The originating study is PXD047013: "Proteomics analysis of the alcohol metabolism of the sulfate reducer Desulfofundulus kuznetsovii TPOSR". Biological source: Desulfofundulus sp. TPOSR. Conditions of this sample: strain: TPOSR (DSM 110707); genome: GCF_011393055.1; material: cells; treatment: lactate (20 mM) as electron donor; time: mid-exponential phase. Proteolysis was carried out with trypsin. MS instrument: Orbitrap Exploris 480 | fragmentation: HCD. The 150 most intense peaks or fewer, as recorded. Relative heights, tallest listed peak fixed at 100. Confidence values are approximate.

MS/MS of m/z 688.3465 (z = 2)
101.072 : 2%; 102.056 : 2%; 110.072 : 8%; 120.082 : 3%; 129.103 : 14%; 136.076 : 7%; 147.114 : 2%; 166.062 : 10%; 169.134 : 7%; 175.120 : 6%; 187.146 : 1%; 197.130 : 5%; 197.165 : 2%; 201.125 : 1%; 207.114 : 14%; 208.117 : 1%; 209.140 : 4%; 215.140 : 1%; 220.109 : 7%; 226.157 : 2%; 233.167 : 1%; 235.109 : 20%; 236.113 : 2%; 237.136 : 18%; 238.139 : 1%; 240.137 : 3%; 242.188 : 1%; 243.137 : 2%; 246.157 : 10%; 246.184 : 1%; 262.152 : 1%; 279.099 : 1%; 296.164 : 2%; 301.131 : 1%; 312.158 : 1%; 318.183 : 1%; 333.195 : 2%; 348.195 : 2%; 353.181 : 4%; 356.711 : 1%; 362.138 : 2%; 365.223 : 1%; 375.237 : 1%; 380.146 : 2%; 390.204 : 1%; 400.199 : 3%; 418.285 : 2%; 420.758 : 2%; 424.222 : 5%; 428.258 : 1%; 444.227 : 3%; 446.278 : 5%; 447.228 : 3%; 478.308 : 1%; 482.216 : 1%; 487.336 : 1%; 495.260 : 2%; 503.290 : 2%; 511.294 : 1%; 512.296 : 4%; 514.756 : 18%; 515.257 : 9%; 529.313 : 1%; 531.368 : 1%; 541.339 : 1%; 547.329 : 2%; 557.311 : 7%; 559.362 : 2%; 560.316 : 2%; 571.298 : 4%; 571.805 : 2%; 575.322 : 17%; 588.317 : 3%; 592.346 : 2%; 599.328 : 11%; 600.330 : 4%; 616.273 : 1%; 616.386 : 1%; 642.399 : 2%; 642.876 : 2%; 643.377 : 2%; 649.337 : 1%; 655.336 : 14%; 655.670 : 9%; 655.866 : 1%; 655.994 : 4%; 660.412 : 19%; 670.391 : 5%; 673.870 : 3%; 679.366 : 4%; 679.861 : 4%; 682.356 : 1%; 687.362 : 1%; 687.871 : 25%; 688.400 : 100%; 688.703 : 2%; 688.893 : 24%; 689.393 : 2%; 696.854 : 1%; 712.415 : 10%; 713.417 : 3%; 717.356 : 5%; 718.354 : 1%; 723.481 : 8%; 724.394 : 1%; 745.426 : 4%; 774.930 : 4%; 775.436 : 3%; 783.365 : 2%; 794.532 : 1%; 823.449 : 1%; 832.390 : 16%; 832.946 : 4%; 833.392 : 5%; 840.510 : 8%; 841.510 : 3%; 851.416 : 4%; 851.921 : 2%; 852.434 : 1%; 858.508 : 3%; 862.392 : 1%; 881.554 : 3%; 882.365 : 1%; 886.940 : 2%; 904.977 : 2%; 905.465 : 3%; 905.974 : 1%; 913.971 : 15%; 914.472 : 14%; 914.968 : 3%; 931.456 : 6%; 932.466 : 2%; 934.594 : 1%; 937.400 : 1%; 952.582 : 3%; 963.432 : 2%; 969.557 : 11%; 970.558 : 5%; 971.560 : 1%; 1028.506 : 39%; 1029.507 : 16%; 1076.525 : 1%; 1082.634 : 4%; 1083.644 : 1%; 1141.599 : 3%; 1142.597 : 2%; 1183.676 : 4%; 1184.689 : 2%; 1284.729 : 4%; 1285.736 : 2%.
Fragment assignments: {"102.056": "Imm-E", "136.076": "Imm-Y", "175.120": "y1", "207.114": "a2", "208.117": "a2 isotope", "235.109": "b2", "236.113": "b2 isotope", "246.157": "y2", "312.158": "int PVD", "348.195": "b3", "514.756": "y9^2+", "515.257": "y9^2+ isotope", "571.298": "y10^2+", "571.805": "y10^2+ isotope", "588.317": "y5", "717.356": "y6", "718.354": "y6 isotope", "832.390": "y7", "833.392": "y7 isotope", "931.456": "y8", "932.466": "y8 isotope", "1028.506": "y9", "1029.507": "y9 isotope", "1141.599": "y10", "1142.597": "y10 isotope"}
Candidates, best first:
* AYLPVDENLDAR (99%)
PTMs: none; Chemical formula: C60H94N16O21; Precursor error: +0.4 ppm; Matched intensity: 25%; Backbone bonds with an ion: 8 of 11; Protein: Ribosomal protein L11 methyltransferase (prmA, A0A1M6AB36); Residues whose order the peaks leave open: A1-Y2, N8-D10